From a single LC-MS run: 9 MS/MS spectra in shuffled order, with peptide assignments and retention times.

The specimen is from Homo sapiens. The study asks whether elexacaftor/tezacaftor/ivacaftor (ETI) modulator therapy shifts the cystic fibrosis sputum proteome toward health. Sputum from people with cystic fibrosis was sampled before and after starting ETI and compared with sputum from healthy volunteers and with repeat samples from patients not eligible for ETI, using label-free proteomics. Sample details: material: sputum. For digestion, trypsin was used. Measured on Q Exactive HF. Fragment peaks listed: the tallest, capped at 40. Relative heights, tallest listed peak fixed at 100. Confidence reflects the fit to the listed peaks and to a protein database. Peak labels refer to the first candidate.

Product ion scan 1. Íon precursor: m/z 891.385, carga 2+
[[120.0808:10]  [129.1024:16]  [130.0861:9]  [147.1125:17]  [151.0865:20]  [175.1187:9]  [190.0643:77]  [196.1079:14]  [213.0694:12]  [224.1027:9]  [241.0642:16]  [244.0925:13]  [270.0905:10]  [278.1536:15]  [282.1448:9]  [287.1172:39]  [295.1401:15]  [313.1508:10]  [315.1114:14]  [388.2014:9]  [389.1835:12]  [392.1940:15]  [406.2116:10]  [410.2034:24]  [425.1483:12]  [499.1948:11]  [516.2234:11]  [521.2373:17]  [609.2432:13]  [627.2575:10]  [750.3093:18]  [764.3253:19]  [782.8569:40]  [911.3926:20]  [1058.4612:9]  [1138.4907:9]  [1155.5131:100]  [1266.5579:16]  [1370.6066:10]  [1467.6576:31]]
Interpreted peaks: y1 (147.1125), y2 (278.1536), y3 (406.2116), y4 (521.2373), y6 (764.3253), y7 (911.3926), y8 (1058.4612), y9 (1155.5131), y11 (1370.6066), y12 (1467.6576), y13(2+) (782.8569), b2 (315.1114), b4 (499.1948), b5 (627.2575), y1-H2O (129.1024), y1-NH3 (130.0861), y3-H2O (388.2014), y3-NH3 (389.1835), y9-NH3 (1138.4907), y10-NH3 (1266.5579), b5-H2O (609.2432), a1 (190.0643), a2 (287.1172), int NE (244.0925), int PPS (282.1448), int PSQ-H2O (295.1401), int PSQ (313.1508), int PFF (392.1940), int PPSQ (410.2034), int PFFNED (750.3093), F immonium (120.0808)
Putative peptide: [Carbamidomethyl]-C[Carbamidomethyl]PPSQPFFNEDQMK, strong
tR = 24.4 min

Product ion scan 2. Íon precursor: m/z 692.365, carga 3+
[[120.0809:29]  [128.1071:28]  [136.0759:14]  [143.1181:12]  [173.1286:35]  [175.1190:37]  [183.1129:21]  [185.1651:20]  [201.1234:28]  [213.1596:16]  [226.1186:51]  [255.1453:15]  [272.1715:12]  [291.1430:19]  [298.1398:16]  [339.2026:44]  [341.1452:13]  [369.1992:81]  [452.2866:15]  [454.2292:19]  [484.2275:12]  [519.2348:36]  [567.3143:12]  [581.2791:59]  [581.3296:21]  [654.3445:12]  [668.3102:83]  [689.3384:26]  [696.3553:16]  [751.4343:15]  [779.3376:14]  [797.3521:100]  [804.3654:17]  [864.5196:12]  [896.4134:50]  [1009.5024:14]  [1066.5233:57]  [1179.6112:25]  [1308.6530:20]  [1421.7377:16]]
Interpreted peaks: y1 (175.1190), y3 (369.1992), y4 (484.2275), y5 (581.2791), y5(2+) (291.1430), y6 (668.3102), y7 (797.3521), y8 (896.4134), y9 (1009.5024), y10 (1066.5233), y11 (1179.6112), y12 (1308.6530), y13 (1421.7377), b2 (201.1234), b6 (654.3445), y7-H2O (779.3376), b2-H2O (183.1129), b3-H2O (298.1398), a2 (173.1286), int LV-CO (185.1651), int LV (213.1596), int PQ (226.1186), int PQL (339.2026), int DPQ (341.1452), int PQLL (452.2866), int DPQL (454.2292), int PQLLE (581.3296)
Putative peptide: VTDPQLLELGLVQ[Deamidated]SPDGHR, very strong
tR = 27.1 min

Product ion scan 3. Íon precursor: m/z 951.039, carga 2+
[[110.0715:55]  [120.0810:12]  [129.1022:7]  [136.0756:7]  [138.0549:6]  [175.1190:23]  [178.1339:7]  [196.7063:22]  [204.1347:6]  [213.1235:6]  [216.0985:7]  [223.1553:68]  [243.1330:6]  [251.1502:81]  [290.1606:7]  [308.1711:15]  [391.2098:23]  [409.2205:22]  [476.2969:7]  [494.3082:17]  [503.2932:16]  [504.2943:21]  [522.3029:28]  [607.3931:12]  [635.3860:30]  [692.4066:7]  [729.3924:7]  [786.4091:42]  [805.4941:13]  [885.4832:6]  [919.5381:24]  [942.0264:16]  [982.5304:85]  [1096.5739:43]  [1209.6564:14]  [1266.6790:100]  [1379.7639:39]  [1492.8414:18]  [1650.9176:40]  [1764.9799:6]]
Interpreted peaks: y1 (175.1190), y4 (503.2932), y6 (729.3924), y7 (786.4091), y8 (885.4832), y9 (982.5304), y10 (1096.5739), y11 (1209.6564), y12 (1266.6790), y13 (1379.7639), y14 (1492.8414), y16 (1650.9176), b2 (251.1502), b3 (308.1711), b4 (409.2205), b5 (522.3029), b6 (635.3860), b7 (692.4066), b8 (805.4941), b9 (919.5381), b3-H2O (290.1606), b4-H2O (391.2098), b5-H2O (504.2943), a2 (223.1553), a5 (494.3082), a6 (607.3931), parent-H2O(2+) (942.0264), int SQ (216.0985), H immonium (110.0715)
Putative peptide: HLGTLIGLNPVGPESQIR, strong
tR = 25.4 min

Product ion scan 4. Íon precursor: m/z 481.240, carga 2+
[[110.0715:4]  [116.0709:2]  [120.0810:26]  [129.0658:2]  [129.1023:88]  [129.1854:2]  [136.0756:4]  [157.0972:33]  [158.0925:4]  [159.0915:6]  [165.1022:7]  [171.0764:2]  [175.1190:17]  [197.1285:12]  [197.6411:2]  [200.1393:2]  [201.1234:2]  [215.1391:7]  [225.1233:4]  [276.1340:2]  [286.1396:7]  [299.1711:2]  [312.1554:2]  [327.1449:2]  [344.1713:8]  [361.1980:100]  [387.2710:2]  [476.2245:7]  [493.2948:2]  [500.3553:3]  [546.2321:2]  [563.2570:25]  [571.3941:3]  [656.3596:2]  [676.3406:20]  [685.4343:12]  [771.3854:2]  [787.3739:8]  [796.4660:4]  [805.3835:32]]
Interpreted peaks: y1 (175.1190), y2 (361.1980), y3 (476.2245), y4 (563.2570), y5 (676.3406), y6 (805.3835), b2 (157.0972), b3 (286.1396), y1-NH3 (158.0925), y2-NH3 (344.1713), y4-NH3 (546.2321), a2 (129.1023), int LS (201.1234), W immonium (159.0915)
Putative peptide: GVQ[Deamidated]LSDWR, very strong
tR = 23.0 min

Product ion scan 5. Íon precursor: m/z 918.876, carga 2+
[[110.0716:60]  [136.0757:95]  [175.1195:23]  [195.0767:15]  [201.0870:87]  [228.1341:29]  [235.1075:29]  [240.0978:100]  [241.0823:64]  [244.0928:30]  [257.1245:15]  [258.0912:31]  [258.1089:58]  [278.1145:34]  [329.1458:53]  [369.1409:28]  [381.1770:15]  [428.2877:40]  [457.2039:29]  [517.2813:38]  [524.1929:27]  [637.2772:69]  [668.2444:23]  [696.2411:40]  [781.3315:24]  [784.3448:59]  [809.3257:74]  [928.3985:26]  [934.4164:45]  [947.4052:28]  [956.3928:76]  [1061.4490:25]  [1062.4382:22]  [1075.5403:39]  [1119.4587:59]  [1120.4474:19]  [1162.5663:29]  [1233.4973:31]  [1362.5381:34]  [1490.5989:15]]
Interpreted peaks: b6 (696.2411), b7 (809.3257), b8 (956.3928), b9 (1119.4587), b10 (1233.4973), b11 (1362.5381), b12 (1490.5989), y2-H2O (201.0870), y3-H2O (329.1458), y4-H2O (457.2039), a6 (668.2444), a7 (781.3315), a8 (928.3985), int PEC[Carbamidomethyl]H (524.1929), int PEC[Carbamidomethyl]HL (637.2772), int PEC[Carbamidomethyl]HLF (784.3448), H immonium (110.0716), Y immonium (136.0757)
Putative peptide: GDPEC[Carbamidomethyl]HLFYNEQQEA, very strong
tR = 23.0 min

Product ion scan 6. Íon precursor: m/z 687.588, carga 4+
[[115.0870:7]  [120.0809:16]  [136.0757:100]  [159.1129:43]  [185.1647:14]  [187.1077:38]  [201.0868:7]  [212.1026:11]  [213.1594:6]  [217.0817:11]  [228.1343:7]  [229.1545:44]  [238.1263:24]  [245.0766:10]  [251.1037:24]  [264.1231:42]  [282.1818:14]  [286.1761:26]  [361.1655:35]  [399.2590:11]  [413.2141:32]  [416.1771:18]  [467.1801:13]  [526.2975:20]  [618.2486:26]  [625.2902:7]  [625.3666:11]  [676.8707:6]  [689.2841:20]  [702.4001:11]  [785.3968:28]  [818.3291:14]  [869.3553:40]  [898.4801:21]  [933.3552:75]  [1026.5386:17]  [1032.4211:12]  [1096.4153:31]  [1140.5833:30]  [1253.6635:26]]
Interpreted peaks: y3 (413.2141), y4 (526.2975), y5 (625.3666), y6 (785.3968), y7 (898.4801), y8 (1026.5386), y9 (1140.5833), y10 (1253.6635), y11(2+) (676.8707), b2 (361.1655), b4 (618.2486), b5 (689.2841), b6 (818.3291), b7 (933.3552), b7(2+) (467.1801), b8 (1096.4153), b5-CH4SO (625.2902), b7-CH4SO (869.3553), b8-CH4SO (1032.4211), int SV-CO (159.1129), int VL-CO (185.1647), int SV (187.1077), int AE (201.0868), int VL (213.1594), int ED-CO (217.0817), int LN (228.1343), int ED (245.0766), int SVV (286.1761), int LSVV (399.2590), Y immonium (136.0757)
Putative peptide: [Carbamidomethyl]-RM[Oxidation]PC[Carbamidomethyl]AEDYLSVVLNQLC[Carbamidomethyl]VLHEK, strong
tR = 31.4 min

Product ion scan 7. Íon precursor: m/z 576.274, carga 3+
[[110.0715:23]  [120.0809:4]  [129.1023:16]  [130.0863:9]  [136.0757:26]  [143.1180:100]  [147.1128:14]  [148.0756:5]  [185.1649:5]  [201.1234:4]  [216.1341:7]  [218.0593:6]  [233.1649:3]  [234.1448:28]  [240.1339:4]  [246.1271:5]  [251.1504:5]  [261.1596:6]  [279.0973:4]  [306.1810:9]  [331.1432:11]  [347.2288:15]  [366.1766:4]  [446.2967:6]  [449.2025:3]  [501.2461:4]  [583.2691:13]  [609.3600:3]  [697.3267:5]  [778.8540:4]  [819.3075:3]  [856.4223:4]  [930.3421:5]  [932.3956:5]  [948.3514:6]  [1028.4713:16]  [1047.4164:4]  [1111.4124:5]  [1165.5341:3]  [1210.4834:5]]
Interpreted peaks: y1 (147.1128), y2 (234.1448), y3 (347.2288), y4 (446.2967), y5 (609.3600), y7 (856.4223), y9 (1028.4713), y10 (1165.5341), y10(2+) (583.2691), y12(2+) (697.3267), y13(2+) (778.8540), b3 (449.2025), y1-H2O (129.1023), y1-NH3 (130.0863), y2-H2O (216.1341), a1 (143.1180), a2 (306.1810), int LS (201.1234), int LH (251.1504), int YD (279.0973), int DLH (366.1766), H immonium (110.0715), Y immonium (136.0757)
Putative peptide: [Carbamidomethyl]-LYDLHGDC[Carbamidomethyl]SYVLSK, strong
tR = 22.9 min

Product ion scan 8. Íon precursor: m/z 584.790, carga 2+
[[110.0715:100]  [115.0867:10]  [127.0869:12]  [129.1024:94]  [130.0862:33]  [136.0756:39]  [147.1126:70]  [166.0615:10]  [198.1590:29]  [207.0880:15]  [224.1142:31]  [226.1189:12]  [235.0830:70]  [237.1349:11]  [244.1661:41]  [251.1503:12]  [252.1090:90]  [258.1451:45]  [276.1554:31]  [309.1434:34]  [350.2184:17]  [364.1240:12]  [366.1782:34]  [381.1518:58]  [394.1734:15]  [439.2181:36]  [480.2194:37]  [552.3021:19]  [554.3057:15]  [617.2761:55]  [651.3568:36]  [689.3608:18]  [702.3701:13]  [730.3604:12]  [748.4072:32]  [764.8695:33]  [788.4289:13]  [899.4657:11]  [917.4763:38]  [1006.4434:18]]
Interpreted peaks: y1 (147.1126), y2 (276.1554), y3 (439.2181), y4 (552.3021), y5 (689.3608), y6 (788.4289), y7 (917.4763), b2 (252.1090), b3 (381.1518), b4 (480.2194), b5 (617.2761), b5(2+) (309.1434), b6 (730.3604), y1-H2O (129.1024), y1-NH3 (130.0862), y2-H2O (258.1451), y7-H2O (899.4657), b2-NH3 (235.0830), b3-NH3 (364.1240), a2 (224.1142), a6 (702.3701), int VH (237.1349), int HI (251.1503), int VHI (350.2184), int HEV (366.1782), H immonium (110.0715), Y immonium (136.0756)
Putative peptide: NHEVHIYEK, very strong
tR = 14.9 min

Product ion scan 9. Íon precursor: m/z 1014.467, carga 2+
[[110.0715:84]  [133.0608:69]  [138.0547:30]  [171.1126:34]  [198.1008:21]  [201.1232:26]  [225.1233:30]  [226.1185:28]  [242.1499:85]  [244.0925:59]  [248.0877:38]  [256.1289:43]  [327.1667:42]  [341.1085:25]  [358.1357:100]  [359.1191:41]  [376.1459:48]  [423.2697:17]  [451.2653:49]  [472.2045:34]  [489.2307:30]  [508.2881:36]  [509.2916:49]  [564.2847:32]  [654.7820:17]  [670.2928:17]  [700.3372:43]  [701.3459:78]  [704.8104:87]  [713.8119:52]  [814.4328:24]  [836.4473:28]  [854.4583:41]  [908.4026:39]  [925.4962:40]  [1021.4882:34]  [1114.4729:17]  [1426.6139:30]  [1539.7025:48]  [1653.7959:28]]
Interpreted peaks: y1 (133.0608), y2 (248.0877), y3 (376.1459), y4 (489.2307), b3 (256.1289), b4 (327.1667), b9 (908.4026), b10 (1021.4882), b14 (1426.6139), b14(2+) (713.8119), b15 (1539.7025), y3-H2O (358.1357), y3-NH3 (359.1191), y4-NH3 (472.2045), b14-H2O(2+) (704.8104), a2 (171.1126), int LS (201.1232), int PGA (226.1185), int LQ (242.1499), int QD (244.0925), H immonium (110.0715)
Putative peptide: TPGAVNAC[Carbamidomethyl]HLSC[Carbamidomethyl]SALLQDN, very strong
tR = 23.6 min